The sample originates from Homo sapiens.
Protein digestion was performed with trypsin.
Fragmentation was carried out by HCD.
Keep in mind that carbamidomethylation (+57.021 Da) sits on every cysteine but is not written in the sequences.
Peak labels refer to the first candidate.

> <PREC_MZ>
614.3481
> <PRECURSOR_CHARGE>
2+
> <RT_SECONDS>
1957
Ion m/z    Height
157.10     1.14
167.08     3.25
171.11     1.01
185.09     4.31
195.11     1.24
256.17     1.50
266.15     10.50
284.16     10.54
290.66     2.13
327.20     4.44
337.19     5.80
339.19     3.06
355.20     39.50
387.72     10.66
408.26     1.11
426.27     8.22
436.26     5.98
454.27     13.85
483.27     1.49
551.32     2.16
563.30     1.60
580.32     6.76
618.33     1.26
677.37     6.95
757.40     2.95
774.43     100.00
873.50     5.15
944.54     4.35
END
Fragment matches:
- 483.27: y4
- 580.32: y5 +P
- 677.37: y6 +P
- 339.19: y6 2+
- 774.43: y7 +P
- 387.72: y7 2+
- 873.50: y8 +V
- 944.54: y9 +A
- 185.09: b2 +PS
- 284.16: b3 +V
- 355.20: b4 +A
- 454.27: b5 +V
- 551.32: b6 +P
- 563.30: y5-NH3
- 757.40: y7-NH3
- 167.08: b2-H2O
- 266.15: b3-H2O
- 337.19: b4-H2O
- 436.26: b5-H2O
- 157.10: a2
- 256.17: a3
- 327.20: a4
- 426.27: a5
- 171.11: int(VA)
- 195.11: int(PP)
Call: PSVAVPPPPPNR
Conf.: near certain, 99%
Next best: none close
Error: +3.7 ppm; Matched intensity: 98%; Protein match: Actin nucleation-promoting factor WASL (WASL, O00401); Location: 330-341; Taxon: Homo sapiens; Neutral mass: 1226.682 Da